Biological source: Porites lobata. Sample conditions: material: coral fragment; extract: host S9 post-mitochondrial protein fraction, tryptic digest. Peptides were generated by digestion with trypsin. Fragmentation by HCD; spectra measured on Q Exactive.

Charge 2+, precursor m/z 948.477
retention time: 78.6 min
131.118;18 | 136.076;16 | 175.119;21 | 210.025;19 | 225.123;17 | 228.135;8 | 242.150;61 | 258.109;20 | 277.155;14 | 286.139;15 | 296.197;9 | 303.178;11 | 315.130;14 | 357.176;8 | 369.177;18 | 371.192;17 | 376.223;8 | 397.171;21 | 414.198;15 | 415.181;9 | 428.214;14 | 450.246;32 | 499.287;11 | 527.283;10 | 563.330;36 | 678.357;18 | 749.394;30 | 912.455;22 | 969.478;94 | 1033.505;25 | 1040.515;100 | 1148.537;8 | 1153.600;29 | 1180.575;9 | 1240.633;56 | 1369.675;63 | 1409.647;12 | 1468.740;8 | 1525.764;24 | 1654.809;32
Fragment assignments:
175.119	y1
303.178	y2
450.246	y3
563.330	y4
678.357	y5
749.394	y6
912.455	y7
969.478	y8
1040.515	y9
1153.600	y10
1240.633	y11
1369.675	y12
1468.740	y13
1525.764	y14
1654.809	y15
242.150	b2
371.192	b3
428.214	b4
527.283	b5
225.123	b2-NH3
499.287	a5
258.109	internal QE
286.139	internal EGV
315.130	internal QEG
414.198	internal QEGV
415.181	internal EGVE
136.076	imm. Y
Ranked matches:
  IQEGVESLAGYADIFQR (confident)
Modifications: none
Formula: C84H130N22O28
Calculated monoisotopic mass: 1894.9425 Da
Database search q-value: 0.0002
Source protein: Propionyl-CoA carboxylase beta chain, mitochondrial (PLOB_00014816, A0ABN8NF86)
Location: 175-191
Order taken from the database: I1-Q2